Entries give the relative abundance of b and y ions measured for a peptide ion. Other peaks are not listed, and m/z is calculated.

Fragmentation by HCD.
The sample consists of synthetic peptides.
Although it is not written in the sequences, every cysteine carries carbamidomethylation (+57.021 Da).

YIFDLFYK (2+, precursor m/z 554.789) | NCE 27
147.113;3 y1 | 277.155;24 b2
310.176;13 y2 | 424.223;1 b3
457.245;7 y3 | 539.250;3 b4
570.329;10 y4 | 685.356;11 y5
832.424;100 y6 | 945.508;9 y7

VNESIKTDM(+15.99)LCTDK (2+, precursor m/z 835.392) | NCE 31
147.113;41 y1 | 214.119;73 b2
262.140;37 y2 | 343.161;53 b3
363.187;54 y3 | 430.193;34 b4
523.218;46 y4 | 543.277;16 b5
564.257;16 y9 2+ | 636.302;12 y5
664.315;34 y11 2+ | 728.837;23 y12 2+
772.420;16 b7 | 783.338;28 y6
785.858;63 y13 2+ | 887.447;29 b8
898.365;28 y7 | 999.412;86 y8
1034.482;10 b9 | 1127.507;100 y9
1147.566;14 b10 | 1240.591;20 y10
1523.672;12 b13

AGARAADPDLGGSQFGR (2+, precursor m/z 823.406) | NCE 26
613.305;100 b7 | 821.426;22 y8
825.385;17 b9 | 1033.506;78 y10